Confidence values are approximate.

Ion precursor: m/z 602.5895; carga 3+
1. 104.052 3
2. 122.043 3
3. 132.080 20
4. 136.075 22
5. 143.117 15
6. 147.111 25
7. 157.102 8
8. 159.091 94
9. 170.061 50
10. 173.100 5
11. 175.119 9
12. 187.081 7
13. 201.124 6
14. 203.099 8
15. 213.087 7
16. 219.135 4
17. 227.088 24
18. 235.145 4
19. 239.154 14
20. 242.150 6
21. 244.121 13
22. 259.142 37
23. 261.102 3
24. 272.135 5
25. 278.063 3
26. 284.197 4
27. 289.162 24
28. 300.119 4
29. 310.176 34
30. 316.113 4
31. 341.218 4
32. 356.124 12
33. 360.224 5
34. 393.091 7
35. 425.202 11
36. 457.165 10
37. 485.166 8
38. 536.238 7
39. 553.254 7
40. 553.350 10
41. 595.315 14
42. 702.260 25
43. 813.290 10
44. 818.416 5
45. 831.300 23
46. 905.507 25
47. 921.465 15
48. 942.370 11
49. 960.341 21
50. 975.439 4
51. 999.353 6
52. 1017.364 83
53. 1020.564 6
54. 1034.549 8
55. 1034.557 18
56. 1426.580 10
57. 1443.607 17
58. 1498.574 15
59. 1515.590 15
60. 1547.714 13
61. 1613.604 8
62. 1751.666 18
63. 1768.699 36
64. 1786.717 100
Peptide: MAIMRWGEEC[Methylthio]QDYK
Certainty: almost certain
Modified residues: methylthio (MMTS) blocking on C10 | Monoisotopic mass: 1804.7405 Da | Mass error: +3.4 ppm | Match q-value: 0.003 | Measured neutral mass: 1804.747 Da
Peak assignments:
ion	m/z
imm. W	159.091
y8	1017.364
y2	310.176
y5	702.260
y1	147.111
y6	831.300
imm. Y	136.075
y7	960.341
y3	425.202
y6-H2O	813.290
y4	553.254
internal C[Methylthio]QD	393.091
y4-NH3	536.238
y8-H2O	999.353
b8	975.439
internal GEE	316.113
imm. M	104.052

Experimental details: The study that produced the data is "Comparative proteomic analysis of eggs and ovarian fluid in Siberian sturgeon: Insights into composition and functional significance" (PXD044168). Origin (species): Acipenser baerii. The digest was prepared with trypsin. MS instrument: Orbitrap Exploris 480.